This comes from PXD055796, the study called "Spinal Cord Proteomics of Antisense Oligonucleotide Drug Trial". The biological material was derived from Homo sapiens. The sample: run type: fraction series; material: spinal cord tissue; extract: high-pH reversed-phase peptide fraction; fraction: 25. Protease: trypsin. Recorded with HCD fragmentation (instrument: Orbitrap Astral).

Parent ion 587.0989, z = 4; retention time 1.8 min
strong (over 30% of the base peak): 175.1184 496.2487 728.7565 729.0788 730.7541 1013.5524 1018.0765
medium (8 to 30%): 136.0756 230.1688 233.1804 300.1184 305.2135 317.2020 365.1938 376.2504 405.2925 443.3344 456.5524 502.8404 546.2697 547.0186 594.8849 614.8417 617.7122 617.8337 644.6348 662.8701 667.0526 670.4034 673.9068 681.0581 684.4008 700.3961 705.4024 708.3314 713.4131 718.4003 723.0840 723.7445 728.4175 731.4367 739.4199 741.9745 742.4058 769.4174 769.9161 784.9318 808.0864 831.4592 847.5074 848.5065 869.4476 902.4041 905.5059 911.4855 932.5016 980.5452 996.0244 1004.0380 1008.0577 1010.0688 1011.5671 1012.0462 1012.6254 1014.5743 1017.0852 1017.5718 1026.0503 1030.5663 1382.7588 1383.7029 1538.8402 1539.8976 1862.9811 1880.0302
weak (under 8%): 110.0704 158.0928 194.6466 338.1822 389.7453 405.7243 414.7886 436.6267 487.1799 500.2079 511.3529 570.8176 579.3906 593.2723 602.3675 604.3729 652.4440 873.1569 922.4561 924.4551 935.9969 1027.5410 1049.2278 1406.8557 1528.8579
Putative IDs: {"[+304.2071]-AK[+304.2071]PVNSK[+304.2071]PDSAYR": "90%"}
Molecular formula: C86[13C]21H176N22[15N]6O29
Theoretical neutral mass: 2344.3685 Da
Intensity explained: 17%
Bond coverage: 8 of 12
Protein: Fatty acid CoA ligase Acsl3 (ACSL3, O95573)
Species: Homo sapiens
Order not fixed by the main ion series: P3-V4, N5-S6, P8-D9, S10-A11
Peak identities: 175.1184 is y1 | 338.1822 is y2 | 496.2487 is y4 | 708.3314 is y6 | 570.8176 is y7++ | 769.4174 is y11++ | 376.2504 is b1 | 502.8404 is b4++ | 158.0928 is y1-NH3 | 593.2723 is y5-H2O | 136.0756 is Imm-Y | 305.2135 is intact tag | 769.9161 is y11++ M+1